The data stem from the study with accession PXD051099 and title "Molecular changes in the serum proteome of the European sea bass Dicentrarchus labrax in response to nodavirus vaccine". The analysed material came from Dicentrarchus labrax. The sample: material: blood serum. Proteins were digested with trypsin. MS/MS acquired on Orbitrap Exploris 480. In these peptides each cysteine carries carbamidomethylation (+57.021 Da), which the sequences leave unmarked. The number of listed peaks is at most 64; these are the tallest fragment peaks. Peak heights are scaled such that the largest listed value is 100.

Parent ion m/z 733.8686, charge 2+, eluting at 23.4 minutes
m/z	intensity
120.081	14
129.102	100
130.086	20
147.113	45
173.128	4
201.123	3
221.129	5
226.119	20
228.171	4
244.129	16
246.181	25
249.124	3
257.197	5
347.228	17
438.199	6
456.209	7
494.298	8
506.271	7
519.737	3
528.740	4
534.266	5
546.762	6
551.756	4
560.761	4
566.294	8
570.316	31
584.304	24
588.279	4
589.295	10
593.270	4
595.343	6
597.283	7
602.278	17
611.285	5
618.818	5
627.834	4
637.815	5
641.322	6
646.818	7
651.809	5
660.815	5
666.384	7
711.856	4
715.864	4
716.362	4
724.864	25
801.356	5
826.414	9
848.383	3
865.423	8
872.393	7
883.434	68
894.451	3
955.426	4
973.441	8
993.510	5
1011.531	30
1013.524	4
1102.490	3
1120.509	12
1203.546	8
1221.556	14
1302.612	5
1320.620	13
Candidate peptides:
- [Gln->pyro-Glu]-QTDKKGCATFTVK, 0.99
Chemical formula: C63H103N17O21S
Calculated mass: 1465.7235 Da
Error: -0.6 ppm
Cleavages seen: 11 of 12
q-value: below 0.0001
Peak annotations:
147.113 y1
246.181 y2
347.228 y3
494.298 y4
595.343 y5
666.384 y6
826.414 y7
883.434 y8
1011.531 y9
506.271 y9^2
570.316 y10^2
627.834 y11^2
456.209 b4
584.304 b5
641.322 b6
801.356 b7
872.393 b8
973.441 b9
1120.509 b10
560.761 b10^2
1221.556 b11
611.285 b11^2
1320.620 b12
660.815 b12^2
129.102 y1-H2O
130.086 y1-NH3
228.171 y2-H2O
865.423 y8-H2O
993.510 y9-H2O
618.818 y11-H2O^2
438.199 b4-H2O
566.294 b5-H2O
955.426 b9-H2O
1102.490 b10-H2O
551.756 b10-H2O^2
1203.546 b11-H2O
602.278 b11-H2O^2
1302.612 b12-H2O
651.809 b12-H2O^2
724.864 precursor-H2O^2
173.128 int TV-CO
201.123 int TV
221.129 int TF-CO
244.129 int DK
249.124 int TF
257.197 int KK
120.081 immonium F